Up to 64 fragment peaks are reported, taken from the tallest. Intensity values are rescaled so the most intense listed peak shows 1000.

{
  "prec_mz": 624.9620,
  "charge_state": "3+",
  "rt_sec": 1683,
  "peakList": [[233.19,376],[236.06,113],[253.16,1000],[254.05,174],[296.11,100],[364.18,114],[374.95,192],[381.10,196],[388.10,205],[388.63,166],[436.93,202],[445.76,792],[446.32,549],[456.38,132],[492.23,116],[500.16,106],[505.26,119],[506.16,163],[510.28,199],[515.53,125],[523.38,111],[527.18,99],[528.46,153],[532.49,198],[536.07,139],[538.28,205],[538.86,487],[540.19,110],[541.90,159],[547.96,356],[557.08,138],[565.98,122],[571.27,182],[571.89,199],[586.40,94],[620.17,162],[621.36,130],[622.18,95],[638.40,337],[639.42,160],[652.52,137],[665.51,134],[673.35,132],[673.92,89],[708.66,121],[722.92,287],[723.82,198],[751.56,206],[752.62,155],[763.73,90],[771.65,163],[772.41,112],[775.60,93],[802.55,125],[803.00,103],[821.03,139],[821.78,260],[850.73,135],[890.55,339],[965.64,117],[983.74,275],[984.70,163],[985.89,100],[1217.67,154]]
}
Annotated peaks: {"y2 +VD": 233.19, "y5 +PVV": 528.46, "y9": 983.74, "b2 +DH": 253.16, "b3 +Q": 381.10, "b4 +E": 510.28, "b6 +AG": 638.40, "b8 +HD": 890.55, "b8++": 445.76, "b14++": 771.65, "b15++ +V": 821.03, "b15+++": 547.96, "b3-NH3": 364.18, "b8-H2O++": 436.93, "b4-H2O or y9++": 492.23, "b11 or y11-H2O": 1217.67, "b6 M+1": 639.42, "y9 M+1": 984.70}
Candidate: DHQEAGHDPTEKPVVVD, probability 99%
Elemental formula: C79H121N23O30
Error: -0.4 ppm
Share of listed intensity explained: 42%
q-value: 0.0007
Residues the ladder does not order: D1-H2, A5-G6, H7-D8, P9-K12, P13-V14, V16-D17

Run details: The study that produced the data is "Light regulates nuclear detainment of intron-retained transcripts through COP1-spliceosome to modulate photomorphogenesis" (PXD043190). The sample was obtained from Arabidopsis thaliana. Recorded for this sample: genotype: DCS4 overexpression (Flag tag); treatment: immunoprecipitation bait DCS4 (Flag tag). Protease used: trypsin. MS instrument: Orbitrap Fusion | fragmentation: HCD. Low-resolution MS/MS; allow 0.5 m/z on fragment masses.